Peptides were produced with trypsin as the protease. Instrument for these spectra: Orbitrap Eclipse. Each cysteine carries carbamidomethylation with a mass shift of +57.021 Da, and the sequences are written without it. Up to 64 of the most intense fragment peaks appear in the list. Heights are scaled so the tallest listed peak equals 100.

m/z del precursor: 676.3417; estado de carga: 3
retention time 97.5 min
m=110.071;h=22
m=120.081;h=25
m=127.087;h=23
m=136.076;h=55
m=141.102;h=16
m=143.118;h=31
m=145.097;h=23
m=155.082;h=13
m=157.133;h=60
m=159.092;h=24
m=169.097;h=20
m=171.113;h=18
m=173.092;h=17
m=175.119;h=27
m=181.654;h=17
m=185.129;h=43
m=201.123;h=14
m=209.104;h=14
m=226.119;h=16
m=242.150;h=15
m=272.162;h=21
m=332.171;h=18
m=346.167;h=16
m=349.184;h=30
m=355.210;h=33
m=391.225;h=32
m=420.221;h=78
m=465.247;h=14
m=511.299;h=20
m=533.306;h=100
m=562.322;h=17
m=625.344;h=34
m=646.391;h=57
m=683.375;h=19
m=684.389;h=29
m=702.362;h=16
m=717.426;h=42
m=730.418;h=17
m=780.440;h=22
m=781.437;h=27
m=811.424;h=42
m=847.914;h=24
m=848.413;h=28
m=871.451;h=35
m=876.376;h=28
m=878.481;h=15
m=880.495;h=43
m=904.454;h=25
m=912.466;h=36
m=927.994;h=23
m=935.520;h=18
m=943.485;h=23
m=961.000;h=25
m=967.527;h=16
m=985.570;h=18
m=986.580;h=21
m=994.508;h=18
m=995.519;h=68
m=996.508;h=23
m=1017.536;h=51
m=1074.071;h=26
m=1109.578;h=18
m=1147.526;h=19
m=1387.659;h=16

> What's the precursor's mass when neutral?
Subtract 1.00728 from the m/z and multiply the result by 3: 2026.003 Da.

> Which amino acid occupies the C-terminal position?
R = arginine.

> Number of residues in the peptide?
19 residues.

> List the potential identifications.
{"GLTPASDYNIDYAILASSR": "almost certain"}

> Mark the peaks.
136.08 immonium Y, 143.12 a2, 171.11 b2, 175.12 y1, 272.16 b3, 349.18 y3, 420.22 y4, 533.31 y5, 646.39 y6, 717.43 y7, 880.50 y8, 995.52 y9, 1147.53 b11
Apparently also in the isolation window: IAGSGPAILLIHGIGDNSTTWNGVHAK/4 at m/z 675.61, with 185.13 b2, 242.15 b3, 355.21 y3, 511.30 y5, 625.34 y6, 811.42 y7, 912.47 y8